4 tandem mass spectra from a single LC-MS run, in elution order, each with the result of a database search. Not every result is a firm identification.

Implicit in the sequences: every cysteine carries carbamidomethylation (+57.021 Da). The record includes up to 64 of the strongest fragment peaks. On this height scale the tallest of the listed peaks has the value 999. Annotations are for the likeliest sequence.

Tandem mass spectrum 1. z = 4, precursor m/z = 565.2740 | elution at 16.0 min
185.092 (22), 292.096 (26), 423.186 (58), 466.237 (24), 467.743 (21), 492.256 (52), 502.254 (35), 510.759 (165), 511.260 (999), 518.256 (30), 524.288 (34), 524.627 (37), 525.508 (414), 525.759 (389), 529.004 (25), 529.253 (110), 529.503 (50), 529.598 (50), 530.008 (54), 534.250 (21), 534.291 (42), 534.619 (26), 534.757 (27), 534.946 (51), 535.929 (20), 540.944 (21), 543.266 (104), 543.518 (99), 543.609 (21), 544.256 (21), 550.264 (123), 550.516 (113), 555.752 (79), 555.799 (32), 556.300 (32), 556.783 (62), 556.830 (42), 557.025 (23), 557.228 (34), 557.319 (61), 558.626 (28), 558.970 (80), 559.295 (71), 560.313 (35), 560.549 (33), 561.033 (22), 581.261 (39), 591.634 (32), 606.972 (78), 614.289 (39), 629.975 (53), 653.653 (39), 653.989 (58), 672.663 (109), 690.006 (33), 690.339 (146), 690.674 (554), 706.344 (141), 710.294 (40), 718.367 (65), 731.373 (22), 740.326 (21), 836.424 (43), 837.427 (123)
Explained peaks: none
Ranking: no peptide assigned

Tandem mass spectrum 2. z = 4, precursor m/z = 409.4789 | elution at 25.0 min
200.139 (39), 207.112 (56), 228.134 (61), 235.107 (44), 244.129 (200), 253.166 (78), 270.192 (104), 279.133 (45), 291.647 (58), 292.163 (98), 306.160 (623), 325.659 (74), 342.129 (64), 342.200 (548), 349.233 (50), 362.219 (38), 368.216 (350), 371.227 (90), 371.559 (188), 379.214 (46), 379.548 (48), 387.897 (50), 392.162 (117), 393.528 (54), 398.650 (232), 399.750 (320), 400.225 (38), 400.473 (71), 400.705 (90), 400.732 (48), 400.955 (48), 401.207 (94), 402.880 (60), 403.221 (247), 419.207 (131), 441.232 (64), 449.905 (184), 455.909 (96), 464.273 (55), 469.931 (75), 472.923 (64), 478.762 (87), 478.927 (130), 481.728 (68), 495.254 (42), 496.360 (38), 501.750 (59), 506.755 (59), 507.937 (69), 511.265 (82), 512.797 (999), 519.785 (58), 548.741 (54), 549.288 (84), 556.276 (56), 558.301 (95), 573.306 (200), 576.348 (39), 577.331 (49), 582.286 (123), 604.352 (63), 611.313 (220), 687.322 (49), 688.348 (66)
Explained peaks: y7++ at 399.750; y8++ at 464.273; y9++ at 512.797; y9+++ at 342.200; y12+++ at 455.909; y13+++ at 507.937; b2+ at 270.192; b5+ at 611.313; b5++ at 306.160; b7++ at 419.207; b2-NH3+ at 253.166; b3-H2O+ at 349.233; int PDE at 342.129
Ranking: {"LRPDEPEPSRGRIL": "90%"}
Formula: C70H119N23O22
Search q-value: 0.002
Source protein: DNA damage-binding protein 1 (CHLRE_10g432000v5, A0A2K3D9X5)

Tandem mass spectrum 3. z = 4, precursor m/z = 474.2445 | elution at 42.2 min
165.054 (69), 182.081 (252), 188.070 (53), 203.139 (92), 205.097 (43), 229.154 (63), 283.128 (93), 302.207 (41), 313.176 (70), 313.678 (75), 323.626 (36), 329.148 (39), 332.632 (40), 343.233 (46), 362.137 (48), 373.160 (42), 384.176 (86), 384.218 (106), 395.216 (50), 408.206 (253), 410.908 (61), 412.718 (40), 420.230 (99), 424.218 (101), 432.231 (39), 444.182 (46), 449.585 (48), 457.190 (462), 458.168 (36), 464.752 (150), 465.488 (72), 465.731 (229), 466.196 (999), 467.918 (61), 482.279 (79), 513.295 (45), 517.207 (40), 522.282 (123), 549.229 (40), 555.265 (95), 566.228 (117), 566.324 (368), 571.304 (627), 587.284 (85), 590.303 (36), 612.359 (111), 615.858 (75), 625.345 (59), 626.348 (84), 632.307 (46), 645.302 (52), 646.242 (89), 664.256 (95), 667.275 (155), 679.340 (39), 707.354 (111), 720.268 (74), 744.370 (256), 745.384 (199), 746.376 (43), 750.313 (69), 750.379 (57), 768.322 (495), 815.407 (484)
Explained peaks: y1+ at 182.081; y4+ at 549.229; y5+ at 664.256; y5++ at 332.632; b6++ at 384.218; b8++ at 482.279; b10++ at 566.324; b11++ at 615.858; b11+++ at 410.908; y5-H2O+ at 646.242; y5-H2O++ at 323.626; y6-H2O++ at 373.160; y10-H2O++ at 555.265; y14-H2O++ at 815.407; int RNH at 408.206
Ranking: {"FVRNHLPVPAVDTEHY": "90%"}
Formula: C87H128N24O24
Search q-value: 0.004
Source protein: Sulfite oxidase (CHLRE_04g217929v5, A8JEP4)

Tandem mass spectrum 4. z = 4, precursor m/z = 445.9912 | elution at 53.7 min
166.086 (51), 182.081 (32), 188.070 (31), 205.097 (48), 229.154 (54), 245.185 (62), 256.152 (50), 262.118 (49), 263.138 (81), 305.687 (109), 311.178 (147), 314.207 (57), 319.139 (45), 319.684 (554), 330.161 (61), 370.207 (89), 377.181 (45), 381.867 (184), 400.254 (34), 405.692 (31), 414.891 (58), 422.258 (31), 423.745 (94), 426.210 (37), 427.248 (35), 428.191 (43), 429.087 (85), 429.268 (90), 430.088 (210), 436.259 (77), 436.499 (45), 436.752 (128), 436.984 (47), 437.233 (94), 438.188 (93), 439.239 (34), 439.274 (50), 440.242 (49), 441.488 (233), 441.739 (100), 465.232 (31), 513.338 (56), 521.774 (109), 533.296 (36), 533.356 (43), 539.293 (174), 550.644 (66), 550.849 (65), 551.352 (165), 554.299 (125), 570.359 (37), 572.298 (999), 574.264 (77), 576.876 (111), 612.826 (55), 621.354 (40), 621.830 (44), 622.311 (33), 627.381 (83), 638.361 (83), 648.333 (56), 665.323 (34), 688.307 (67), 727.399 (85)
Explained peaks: y1+ at 166.086; y7++ at 465.232; y8++ at 521.774; y9++ at 572.298; y9+++ at 381.867; y10++ at 621.830; y10+++ at 414.891; b3+ at 311.178; b4+ at 426.210; b5+ at 539.293; b6+ at 638.361; b6++ at 319.684; b7++ at 370.207; y10-H2O++ at 612.826; b4-NH3++ at 205.097; parent-H2O++++ at 441.488; parent-NH3++++ at 441.739; int LVT at 314.207
Ranking: {"GRPDLVTIRQVQDHF": "95%"}
Formula: C78H125N25O23
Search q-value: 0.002
Source protein: Plastid-encoded RNA polymerase subunit alpha (CHLRE_10g419750v5, A0A2K3D929)

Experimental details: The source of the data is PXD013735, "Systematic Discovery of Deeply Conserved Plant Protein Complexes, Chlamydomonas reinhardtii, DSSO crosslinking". organism=Chlamydomonas reinhardtii. Sample details: run type: fraction series; strain: UTEX 90; material: whole-cell native extract; treatment: DSSO crosslinking (0.5 mM, 1 hour); extract: size exclusion chromatography fraction of native extract; fraction: SEC fraction 10. Protease for the digest: chymotrypsin. Instrument: Orbitrap Fusion Lumos; fragmentation: CID.